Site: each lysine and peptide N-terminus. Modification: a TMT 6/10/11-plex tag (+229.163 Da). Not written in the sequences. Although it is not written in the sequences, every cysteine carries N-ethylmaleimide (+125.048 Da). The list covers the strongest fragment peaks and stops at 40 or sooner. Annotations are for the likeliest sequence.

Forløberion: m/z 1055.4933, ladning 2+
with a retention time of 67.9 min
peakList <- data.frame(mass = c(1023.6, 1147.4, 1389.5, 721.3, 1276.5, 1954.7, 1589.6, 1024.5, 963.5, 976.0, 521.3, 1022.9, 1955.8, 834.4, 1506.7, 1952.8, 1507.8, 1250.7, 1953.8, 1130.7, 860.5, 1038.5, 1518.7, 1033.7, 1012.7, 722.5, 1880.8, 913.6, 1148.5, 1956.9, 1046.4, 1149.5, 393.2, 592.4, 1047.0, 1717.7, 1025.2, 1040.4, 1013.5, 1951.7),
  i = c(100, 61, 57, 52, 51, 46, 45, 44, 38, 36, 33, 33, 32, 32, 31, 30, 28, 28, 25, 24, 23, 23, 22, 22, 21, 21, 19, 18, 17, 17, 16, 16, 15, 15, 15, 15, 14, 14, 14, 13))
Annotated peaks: 393.2 (b1); 521.3 (b2); 592.4 (b3); 721.3 (b4); 722.5 (b4 M+1); 834.4 (b5); 963.5 (b6); 1046.4 (prec-H2O^2+); 1147.4 (y5); 1148.5 (y5 M+1); 1276.5 (y6); 1389.5 (y7); 1506.7 (b9); 1507.8 (b9 M+1); 1518.7 (y8); 1589.6 (y9); 1717.7 (y10)
Proposed peptide: YQAELESCCCK
Estimated confidence: high, 99%
Could also be: -
PTMs: only the fixed ones
Elemental formula: C85[13C]8H142N18[15N]2O29S3
Monoisotopic mass: 2108.9623 Da
Intensity explained: 47%
Taxon: Mus musculus
Measured neutral mass: 2108.972 Da
Order not fixed by the main ion series: S7-C9, C10-K11

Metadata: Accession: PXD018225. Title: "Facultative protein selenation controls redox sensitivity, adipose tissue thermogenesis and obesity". The analysed material came from Mus musculus. enzyme=trypsin. The fragmentation method was CID, and the measurements were made on LTQ Orbitrap Velos. Fragment tolerance: 0.5 m/z.